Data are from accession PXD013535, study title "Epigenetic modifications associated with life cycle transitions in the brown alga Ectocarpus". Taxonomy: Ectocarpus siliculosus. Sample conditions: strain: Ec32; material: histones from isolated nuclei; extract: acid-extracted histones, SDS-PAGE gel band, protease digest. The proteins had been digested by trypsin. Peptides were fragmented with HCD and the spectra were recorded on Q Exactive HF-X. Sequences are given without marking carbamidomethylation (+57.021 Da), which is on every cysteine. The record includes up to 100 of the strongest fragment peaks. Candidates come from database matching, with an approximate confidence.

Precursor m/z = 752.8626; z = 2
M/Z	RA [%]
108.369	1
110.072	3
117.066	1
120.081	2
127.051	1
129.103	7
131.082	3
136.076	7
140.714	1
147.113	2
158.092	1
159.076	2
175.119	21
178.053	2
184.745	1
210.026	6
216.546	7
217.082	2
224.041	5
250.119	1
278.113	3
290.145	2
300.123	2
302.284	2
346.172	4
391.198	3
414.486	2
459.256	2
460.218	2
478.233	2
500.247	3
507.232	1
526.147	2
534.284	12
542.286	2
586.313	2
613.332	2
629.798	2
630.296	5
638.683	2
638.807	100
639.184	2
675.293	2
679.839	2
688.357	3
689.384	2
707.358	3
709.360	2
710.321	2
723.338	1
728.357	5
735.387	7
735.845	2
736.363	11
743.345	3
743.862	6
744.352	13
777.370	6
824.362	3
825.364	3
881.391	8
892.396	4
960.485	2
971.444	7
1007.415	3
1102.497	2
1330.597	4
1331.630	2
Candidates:
* LDLRDDQDACKR (firm)
Theoretical neutral mass: 1503.7100 Da
Error: +0.4 ppm
Explained intensity: 56%
Backbone bonds with an ion: 6 of 11
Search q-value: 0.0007
Species: Ectocarpus siliculosus
Observed mass: 1503.711 Da
Stretches of unproven order: L1-D2, L3-R4, Q7-D8, A9-K11
Explained peaks: 158.09 -> y1-NH3; 175.12 -> y1; 500.25 -> internal DLRD; 534.28 -> y4; 613.33 -> b5; 629.80 -> y10-H2O^2; 630.30 -> y10-NH3^2; 638.81 -> y10^2; 728.36 -> b6; 743.86 -> precursor-H2O^2; 744.35 -> precursor-NH3^2; 777.37 -> y6; 892.40 -> y7; 971.44 -> b8; 1007.42 -> y8; 1330.60 -> b11